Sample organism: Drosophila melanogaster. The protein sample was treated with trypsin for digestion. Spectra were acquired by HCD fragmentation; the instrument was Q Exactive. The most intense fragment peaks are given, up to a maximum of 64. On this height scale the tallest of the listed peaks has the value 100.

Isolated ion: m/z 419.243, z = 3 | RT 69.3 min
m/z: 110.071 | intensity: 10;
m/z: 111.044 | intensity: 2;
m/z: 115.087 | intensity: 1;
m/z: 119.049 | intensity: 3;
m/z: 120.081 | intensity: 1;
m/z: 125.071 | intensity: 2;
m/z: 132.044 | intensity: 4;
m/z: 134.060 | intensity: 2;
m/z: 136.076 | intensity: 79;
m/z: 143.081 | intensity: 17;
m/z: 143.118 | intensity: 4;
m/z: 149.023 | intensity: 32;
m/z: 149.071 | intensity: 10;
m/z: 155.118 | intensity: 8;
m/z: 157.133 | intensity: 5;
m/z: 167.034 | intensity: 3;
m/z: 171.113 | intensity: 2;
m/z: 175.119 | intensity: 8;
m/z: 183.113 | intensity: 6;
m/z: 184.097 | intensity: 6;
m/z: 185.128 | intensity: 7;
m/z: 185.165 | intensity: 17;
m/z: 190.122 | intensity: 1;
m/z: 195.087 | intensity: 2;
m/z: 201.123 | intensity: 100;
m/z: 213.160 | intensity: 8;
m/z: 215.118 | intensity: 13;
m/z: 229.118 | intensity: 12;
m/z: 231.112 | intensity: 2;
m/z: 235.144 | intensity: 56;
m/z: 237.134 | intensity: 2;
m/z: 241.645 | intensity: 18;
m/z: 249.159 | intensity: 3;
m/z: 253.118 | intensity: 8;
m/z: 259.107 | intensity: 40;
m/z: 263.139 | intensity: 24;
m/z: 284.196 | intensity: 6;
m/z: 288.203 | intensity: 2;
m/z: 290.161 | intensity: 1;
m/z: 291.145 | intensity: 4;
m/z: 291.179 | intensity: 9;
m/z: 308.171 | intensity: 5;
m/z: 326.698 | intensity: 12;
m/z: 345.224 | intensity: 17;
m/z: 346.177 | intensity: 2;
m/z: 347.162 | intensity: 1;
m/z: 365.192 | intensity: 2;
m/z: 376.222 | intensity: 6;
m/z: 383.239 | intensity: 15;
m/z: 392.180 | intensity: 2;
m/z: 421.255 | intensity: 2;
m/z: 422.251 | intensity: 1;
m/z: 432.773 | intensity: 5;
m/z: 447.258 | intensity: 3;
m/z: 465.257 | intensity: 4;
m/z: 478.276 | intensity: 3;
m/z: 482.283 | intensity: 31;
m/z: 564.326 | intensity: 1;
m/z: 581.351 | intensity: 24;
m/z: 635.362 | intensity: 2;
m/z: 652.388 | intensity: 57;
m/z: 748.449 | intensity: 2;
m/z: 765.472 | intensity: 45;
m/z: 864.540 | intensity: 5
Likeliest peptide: N(+0.98)LYVIAVHGIR, probability 0.95
Mods: deamidation on N1; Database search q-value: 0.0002
Assigned peaks: a2 = 201.123; imm Y = 136.076; y6 = 652.388; internal-YV-CO = 235.144; y7 = 765.472; y4 = 482.283; y5 = 581.351; internal-YV = 263.139; y4^2+ = 241.645; internal-VI-CO = 185.165; y3 = 345.224; y7^2+ = 383.239; y6^2+ = 326.698; b2 = 229.118; imm H = 110.071; y5^2+ = 291.179; y1 = 175.119; internal-VI = 213.160; internal-IA = 185.128; internal-VIA = 284.196; internal-LYV = 376.222; internal-AVH = 308.171; y8 = 864.540; internal-IA-CO = 157.133; y8^2+ = 432.773; y4-NH3 = 465.257; internal-AV-CO = 143.118; internal-YVIA = 447.258; y6-NH3 = 635.362; internal-IAVH = 421.255; y7-NH3 = 748.449; internal-AV = 171.113; b3 = 392.180; internal-VH = 237.134; y2 = 288.203; internal-HG = 195.087; internal-AVHG = 365.192; y5-NH3 = 564.326